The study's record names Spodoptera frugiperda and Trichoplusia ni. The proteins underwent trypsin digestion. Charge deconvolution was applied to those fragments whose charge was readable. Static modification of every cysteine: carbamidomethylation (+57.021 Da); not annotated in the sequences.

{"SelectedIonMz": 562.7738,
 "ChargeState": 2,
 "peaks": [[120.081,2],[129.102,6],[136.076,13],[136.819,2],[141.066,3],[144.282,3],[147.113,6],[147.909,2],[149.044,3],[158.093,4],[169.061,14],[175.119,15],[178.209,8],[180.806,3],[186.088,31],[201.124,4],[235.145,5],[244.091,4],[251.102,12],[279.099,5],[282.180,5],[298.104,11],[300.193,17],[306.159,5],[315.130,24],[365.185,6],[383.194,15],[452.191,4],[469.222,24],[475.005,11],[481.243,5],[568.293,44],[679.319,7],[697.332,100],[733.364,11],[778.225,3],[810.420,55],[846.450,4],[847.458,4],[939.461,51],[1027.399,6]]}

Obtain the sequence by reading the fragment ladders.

Precursor neutral mass is 1123.533 Da (m/z 562.7738, charge state 2+).

y series, C-terminal residue first, counted from water plus a proton (19.018):
y1 175.119: +156.101 = R
y2 306.159: +131.040 = M
y3 469.222: +163.063 = Y
y4 568.293: +99.071 = V
y5 697.332: +129.039 = E
y6 810.420: +113.088 = L/I
y7 939.461: +129.041 = E
Step from the last y ion to MH+: 185.08 = tentatively A + N, or G + Q, order unknown

b ions, from the N-terminus, starting at a proton (1.007):
b2 186.088: +185.081 = tentatively A + N, or G + Q, order unknown
b3 315.130: +129.042 = E

The steps fix {185.081}ELEVYMR, where a mass stands for residues that they leave open. Each L may be isoleucine.

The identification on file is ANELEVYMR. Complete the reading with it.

185.081: AN, 185.080 by calculation
Its calculated mass is 1123.533 Da, and the precursor gives 1123.533.

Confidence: confident
Annotation:
697.33 → y5
810.42 → y6
939.46 → y7
568.29 → y4
186.09 → b2
315.13 → b3
469.22 → y3
175.12 → y1
169.06 → b2-NH3
136.08 → imm. Y
298.10 → b3-NH3
679.32 → y5-H2O
306.16 → y2
158.09 → a2
452.19 → y3-NH3
244.09 → NE internal